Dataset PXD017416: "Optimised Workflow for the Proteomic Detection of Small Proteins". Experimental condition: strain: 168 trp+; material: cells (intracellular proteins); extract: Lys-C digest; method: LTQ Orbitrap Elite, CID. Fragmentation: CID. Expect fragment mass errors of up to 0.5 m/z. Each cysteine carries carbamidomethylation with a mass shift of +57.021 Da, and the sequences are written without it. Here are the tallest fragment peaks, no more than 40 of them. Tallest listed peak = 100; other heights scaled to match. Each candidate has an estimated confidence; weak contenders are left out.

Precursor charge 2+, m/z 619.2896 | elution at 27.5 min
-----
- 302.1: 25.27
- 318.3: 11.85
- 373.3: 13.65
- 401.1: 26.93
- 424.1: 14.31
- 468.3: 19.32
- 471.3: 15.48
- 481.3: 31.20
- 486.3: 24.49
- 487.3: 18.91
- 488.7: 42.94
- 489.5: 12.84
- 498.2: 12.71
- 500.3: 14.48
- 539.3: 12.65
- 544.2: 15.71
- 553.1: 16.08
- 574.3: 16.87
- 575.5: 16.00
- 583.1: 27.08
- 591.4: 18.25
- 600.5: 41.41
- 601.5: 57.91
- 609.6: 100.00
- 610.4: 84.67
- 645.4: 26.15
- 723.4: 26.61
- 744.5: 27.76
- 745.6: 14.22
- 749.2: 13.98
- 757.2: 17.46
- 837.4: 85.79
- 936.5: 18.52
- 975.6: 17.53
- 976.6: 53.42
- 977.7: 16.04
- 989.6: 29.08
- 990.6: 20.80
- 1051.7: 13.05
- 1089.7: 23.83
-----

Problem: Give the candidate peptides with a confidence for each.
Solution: DADVNLEYNGK - 99%

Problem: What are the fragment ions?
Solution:
b3 302.1
y3 318.3
a4 373.3
b4 401.1
y4 481.3
b5-NH3 498.2
y6 723.4
b7 757.2
y7 837.4
y8 936.5
y9 1051.7